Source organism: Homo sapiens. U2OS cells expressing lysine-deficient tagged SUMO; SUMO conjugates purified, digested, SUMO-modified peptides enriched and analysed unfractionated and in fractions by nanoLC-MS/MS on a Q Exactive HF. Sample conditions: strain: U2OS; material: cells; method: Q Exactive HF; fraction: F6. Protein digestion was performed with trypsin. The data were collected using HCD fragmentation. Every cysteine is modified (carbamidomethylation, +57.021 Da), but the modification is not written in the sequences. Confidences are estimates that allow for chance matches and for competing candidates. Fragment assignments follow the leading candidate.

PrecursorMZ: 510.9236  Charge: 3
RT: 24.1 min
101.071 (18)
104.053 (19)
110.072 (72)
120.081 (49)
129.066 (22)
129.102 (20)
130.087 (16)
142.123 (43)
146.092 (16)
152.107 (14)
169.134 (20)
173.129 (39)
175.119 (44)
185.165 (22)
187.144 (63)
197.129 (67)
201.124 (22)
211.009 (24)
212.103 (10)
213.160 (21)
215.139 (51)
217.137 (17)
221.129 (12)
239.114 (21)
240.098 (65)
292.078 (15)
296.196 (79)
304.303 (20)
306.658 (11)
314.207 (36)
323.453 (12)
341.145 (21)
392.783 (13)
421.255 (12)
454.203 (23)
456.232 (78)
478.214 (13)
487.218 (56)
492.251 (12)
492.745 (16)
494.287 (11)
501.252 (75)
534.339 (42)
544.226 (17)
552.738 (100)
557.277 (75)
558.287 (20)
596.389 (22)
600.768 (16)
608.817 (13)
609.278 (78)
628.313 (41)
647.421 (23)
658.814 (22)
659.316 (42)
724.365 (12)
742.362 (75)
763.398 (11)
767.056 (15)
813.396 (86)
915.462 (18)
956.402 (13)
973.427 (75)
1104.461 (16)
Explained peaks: {"y1": 175.119, "y4": 456.232, "y5": 557.277, "y6": 628.313, "y7": 742.362, "y8": 813.396, "y9": 973.427, "y9^2+": 487.218, "y10": 1104.461, "y10^2+": 552.738, "y11^2+": 609.278, "y12^2+": 658.814, "b2": 215.139, "b3": 314.207, "y9-17": 956.402, "y9-18^2+": 478.214, "y10-17^2+": 544.226, "y11-17^2+": 600.768, "b2-18": 197.129, "b3-18": 296.196, "a2": 187.144, "int(TV-28)": 173.129, "int(VL-28)": 185.165, "int(TV)": 201.124, "int(VL)": 213.160, "int(MC)": 292.078, "immonium M": 104.053, "immonium H": 110.072}
Leading candidate: LTVLMCANATGSHR 99%
Mods: only the fixed ones | Molecular formula: C62H107N21O20S2 | Theoretical neutral mass: 1529.7443 Da | Precursor error: +3.1 ppm | Matched intensity: 62% | Bond coverage: 10 of 13 | From protein: Jerky protein homolog (JRK, O75564) | Species: Homo sapiens | Precursor neutral mass: 1529.749 Da